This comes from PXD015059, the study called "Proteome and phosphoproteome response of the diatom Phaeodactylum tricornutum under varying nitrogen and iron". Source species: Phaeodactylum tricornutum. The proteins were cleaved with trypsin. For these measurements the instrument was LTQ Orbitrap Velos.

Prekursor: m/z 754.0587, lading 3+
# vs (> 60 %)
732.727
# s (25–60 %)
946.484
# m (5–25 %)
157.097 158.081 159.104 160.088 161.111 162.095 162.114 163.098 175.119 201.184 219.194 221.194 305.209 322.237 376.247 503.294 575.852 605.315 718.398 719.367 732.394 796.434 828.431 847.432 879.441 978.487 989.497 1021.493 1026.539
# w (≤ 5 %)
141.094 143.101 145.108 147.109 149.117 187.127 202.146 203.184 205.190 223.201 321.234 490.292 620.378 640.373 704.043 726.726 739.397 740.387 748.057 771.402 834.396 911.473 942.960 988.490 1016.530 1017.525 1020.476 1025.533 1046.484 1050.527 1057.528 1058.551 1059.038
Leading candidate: [iTRAQ8plex]-ANDLK[iTRAQ8plex]EM[Oxidation]DTDQTVR, probability 99%
Formula: C79[13C]14H158N26[15N]2O34S; Precursor mass error: -3.7 ppm; Share of listed intensity explained: 41%; Backbone bonds with an ion: 10 of 13; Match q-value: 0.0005; Protein's organism: Phaeodactylum tricornutum; Precursor neutral mass: 2259.154 Da; Order taken from the database: T9-D10, Q11-V13
What each peak is:
175.119 y1+
305.209 cleaved tag
376.247 b1+
490.292 b2+
503.294 y4+
575.852 b5++
605.315 b3+
640.373 b6++
718.398 b4+
719.367 y6+
732.727 precursor-CH4SO+++
748.057 precursor-H2O+++
771.402 b8++
796.434 y11-CH4SO++
828.431 y11++
834.396 y7+
879.441 b10++
942.960 y13++